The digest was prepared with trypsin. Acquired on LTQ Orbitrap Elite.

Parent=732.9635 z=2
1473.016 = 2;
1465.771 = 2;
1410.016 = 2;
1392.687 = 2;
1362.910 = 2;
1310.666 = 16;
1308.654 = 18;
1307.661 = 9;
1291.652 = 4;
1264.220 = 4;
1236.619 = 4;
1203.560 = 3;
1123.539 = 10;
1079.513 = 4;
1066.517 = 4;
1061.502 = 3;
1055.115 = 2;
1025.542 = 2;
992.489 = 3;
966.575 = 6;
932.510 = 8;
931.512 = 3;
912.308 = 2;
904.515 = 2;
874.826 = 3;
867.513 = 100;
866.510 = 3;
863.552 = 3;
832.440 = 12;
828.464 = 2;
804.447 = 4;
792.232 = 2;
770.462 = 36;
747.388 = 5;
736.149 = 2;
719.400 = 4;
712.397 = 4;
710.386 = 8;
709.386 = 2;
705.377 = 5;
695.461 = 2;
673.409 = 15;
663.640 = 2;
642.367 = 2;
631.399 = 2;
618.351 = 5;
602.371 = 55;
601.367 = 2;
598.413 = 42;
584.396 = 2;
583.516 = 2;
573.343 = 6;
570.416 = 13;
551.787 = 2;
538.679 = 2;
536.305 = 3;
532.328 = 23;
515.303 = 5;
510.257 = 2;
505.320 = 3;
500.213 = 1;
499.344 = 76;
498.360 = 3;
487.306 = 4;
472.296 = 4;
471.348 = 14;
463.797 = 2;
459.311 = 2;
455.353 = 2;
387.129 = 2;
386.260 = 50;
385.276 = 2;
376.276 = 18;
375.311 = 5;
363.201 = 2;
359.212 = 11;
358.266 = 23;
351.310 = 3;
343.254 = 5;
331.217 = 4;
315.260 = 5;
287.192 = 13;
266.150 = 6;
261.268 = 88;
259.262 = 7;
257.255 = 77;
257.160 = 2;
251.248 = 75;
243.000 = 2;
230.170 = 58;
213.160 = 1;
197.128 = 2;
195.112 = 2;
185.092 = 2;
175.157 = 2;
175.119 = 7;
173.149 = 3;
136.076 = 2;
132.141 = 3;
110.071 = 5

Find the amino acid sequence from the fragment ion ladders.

For precursor m/z 732.9635 and charge 2+: neutral mass 1463.912 Da.

Stepping through the y ions from the C-terminus, beginning from water plus a proton (19.018):
y1 376.276: +357.258 = K(+229.16)
y2 505.320: +129.044 = E
y3 602.371: +97.051 = P
y4 673.409: +71.038 = A
y5 770.462: +97.053 = P
y6 867.513: +97.051 = P
y7 966.575: +99.062 = V
Going from the last y ion to the whole peptide (MH+): 498.34 = tentatively L/I + R, after taking off the terminal +229.16, order unknown

b series from the N-terminal end, starting value H+ (1.007):
b1 287.192: +286.185 = G with the terminal +229.16
b2 386.260: +99.068 = V
b3 499.344: +113.084 = L/I
b4 598.413: +99.069 = V
b5 695.461: +97.048 = P
b7 863.552: +168.091 = tentatively A + P, order unknown
Subtracting water and the last b ion from MH+: 583.36 = a gap, not read here

matched_peptide = [TMT6plex]-GVIVPPAPEK[TMT6plex]; calculated_mass = 1463.912 Da. The masses do not tell L from I, so that choice is not read from the ladders.

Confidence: very strong
What each peak is:
195.11 → internal-PP
197.13 → internal-VP
213.16 → internal-VI
230.17 → whole tag
266.15 → internal-PPA
287.19 → b1
358.27 → a2
363.20 → internal-PPAP
376.28 → y1
386.26 → b2
471.35 → a3
487.31 → y2-H2O
499.34 → b3
505.32 → y2
570.42 → a4
598.41 → b4
602.37 → y3
673.41 → y4
695.46 → b5
770.46 → y5
863.55 → b7
867.51 → y6
966.58 → y7